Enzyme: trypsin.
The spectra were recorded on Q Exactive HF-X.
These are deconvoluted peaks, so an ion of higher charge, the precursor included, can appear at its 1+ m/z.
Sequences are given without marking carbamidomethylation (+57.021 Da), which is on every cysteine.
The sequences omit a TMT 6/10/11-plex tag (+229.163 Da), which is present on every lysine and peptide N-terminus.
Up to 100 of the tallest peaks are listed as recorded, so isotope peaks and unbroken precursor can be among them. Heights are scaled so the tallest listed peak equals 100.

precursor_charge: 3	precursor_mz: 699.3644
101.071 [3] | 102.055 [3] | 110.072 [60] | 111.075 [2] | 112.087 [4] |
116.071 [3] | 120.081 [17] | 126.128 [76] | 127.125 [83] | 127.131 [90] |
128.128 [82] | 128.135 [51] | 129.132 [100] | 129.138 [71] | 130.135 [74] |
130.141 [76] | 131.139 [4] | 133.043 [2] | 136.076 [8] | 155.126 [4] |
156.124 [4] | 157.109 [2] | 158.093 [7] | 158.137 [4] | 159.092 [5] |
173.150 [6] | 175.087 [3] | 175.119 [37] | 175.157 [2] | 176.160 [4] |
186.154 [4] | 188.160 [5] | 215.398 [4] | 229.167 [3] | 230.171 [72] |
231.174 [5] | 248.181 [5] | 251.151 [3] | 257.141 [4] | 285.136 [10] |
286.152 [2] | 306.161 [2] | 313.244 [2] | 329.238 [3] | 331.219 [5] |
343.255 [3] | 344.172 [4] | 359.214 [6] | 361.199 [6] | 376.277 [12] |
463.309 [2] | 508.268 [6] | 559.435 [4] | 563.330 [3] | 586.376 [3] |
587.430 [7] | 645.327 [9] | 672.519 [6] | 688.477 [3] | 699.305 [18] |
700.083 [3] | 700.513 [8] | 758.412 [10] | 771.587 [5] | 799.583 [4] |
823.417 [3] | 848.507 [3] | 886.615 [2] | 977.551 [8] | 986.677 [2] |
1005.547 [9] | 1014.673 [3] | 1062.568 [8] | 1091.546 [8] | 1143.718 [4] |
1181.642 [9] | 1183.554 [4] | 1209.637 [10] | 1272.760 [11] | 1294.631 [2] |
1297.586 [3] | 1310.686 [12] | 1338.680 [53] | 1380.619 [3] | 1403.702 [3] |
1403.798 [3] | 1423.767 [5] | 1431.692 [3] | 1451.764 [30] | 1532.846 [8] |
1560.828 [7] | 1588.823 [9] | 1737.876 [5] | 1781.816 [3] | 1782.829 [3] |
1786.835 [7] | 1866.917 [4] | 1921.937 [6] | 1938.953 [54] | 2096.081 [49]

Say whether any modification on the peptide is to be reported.
No modifications to list.

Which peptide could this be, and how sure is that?
EKCEGFELHFWR
Posterior probability: 99%

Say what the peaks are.
102.055 E immonium, 110.072 H immonium, 111.075 H immonium M+1, 112.087 R-NH3 immonium, 120.081 F immonium, 126.128 reporter, 127.125 reporter, 127.131 reporter, 128.128 reporter, 128.135 reporter, 129.132 reporter, 129.138 reporter, 130.135 reporter, 130.141 reporter, 131.139 reporter, 133.043 C(cam) immonium, 157.109 y1-H2O, 158.093 y1-NH3, 159.092 W immonium, 175.119 y1, 230.171 whole tag, 231.174 whole tag M+1, 251.151 internal-LH, 257.141 internal-HF-CO, 285.136 internal-HF, 331.219 a1, 344.172 y2-NH3, 359.214 b1, 361.199 y2, 508.268 y3, 645.327 y4, 688.477 a2, 758.412 y5, 848.507 a3, 977.551 a4, 1005.547 b4, 1062.568 b5, 1091.546 y8, 1181.642 a6, 1209.637 b6, 1310.686 a7, 1338.680 b7, 1380.619 y10, 1423.767 a8, 1451.764 b8, 1560.828 a9, 1588.823 b9, 1737.876 y11, 2096.081 p

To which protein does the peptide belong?
Testin (TES, Q9UGI8), residues 27 to 38.

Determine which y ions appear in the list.
y1, y2, y3, y4, y5, y8, y10 and y11.

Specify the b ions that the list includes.
b1, b4, b5, b6, b7, b8 and b9.

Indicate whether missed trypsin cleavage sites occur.
It contains 1, located after K2.